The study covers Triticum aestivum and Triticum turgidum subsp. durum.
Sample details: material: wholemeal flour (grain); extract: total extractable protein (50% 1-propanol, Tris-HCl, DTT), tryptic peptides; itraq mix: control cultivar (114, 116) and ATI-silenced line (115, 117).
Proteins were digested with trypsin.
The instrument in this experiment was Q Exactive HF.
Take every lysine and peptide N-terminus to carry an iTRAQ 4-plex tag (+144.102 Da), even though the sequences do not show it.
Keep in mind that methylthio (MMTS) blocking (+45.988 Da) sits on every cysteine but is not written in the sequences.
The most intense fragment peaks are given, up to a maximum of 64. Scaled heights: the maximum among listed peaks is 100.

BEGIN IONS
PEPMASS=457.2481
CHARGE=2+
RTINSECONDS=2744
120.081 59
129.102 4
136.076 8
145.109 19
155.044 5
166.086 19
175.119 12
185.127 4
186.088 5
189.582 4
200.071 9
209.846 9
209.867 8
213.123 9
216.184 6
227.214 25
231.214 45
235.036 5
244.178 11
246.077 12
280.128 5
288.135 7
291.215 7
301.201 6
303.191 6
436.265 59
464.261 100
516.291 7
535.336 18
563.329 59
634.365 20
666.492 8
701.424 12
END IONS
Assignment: VGYVANF
Match confidence: very high
Elemental formula: C41[13C]3H64N9[15N]O11 | Monoisotopic mass: 912.4827 Da | Mass error: -1.2 ppm | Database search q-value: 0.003 | Measured neutral mass: 912.482 Da | Cleavage: one end was not made by the enzyme | Residues whose order the peaks leave open: none
Peaks accounted for: {"464.261": "b3", "563.329": "b4", "436.265": "a3", "120.081": "F immonium", "634.365": "b5", "166.086": "y1", "145.109": "intact tag", "535.336": "a4", "244.178": "b1", "136.076": "Y immonium", "216.184": "a1", "301.201": "b2", "280.128": "y2", "186.088": "AN internal"}